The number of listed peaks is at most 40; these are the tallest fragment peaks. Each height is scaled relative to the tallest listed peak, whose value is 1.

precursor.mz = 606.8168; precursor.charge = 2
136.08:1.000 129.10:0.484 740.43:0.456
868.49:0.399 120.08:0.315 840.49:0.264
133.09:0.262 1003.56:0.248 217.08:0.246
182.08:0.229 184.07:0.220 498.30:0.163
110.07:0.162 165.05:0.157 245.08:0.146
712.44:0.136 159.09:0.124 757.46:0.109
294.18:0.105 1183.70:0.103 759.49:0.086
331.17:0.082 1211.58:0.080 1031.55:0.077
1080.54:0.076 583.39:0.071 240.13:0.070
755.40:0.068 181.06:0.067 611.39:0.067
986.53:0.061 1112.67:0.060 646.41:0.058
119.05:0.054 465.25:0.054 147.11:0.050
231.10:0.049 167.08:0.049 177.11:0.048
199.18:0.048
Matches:
- ILRDIEQYY - high, 99%
Modified residues: none
Formula: C56H85N13O17
Theoretical neutral mass: 1211.6186 Da
Mass error: +0.3 ppm
Share of listed intensity explained: 48%
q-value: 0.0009
From protein: Eukaryotic initiation factor 4A-III (EIF4A3, P38919)
Location: 388-396
Species: Homo sapiens
Measured neutral mass: 1211.619 Da
Fragment matches: 136.08 -> Y immonium | 182.08 -> y1+ | 199.18 -> a2+ | 498.30 -> b4+ | 583.39 -> a5+ | 611.39 -> b5+ | 712.44 -> a6+ | 740.43 -> b6+ | 840.49 -> a7+ | 868.49 -> b7+ | 1003.56 -> a8+ | 1031.55 -> b8+

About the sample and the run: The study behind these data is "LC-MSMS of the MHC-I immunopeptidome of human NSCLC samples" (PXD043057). Species sampled: Homo sapiens. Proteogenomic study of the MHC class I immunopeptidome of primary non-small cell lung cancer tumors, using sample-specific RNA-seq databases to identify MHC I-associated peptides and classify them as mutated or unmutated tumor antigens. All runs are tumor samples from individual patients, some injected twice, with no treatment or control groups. Experimental condition: material: lung tumor tissue; clinical group: non-small cell lung carcinoma; extract: MHC class I immunoprecipitation (W6/32), eluted peptides. Protease: none. What were the spectra measured on? orbitrap.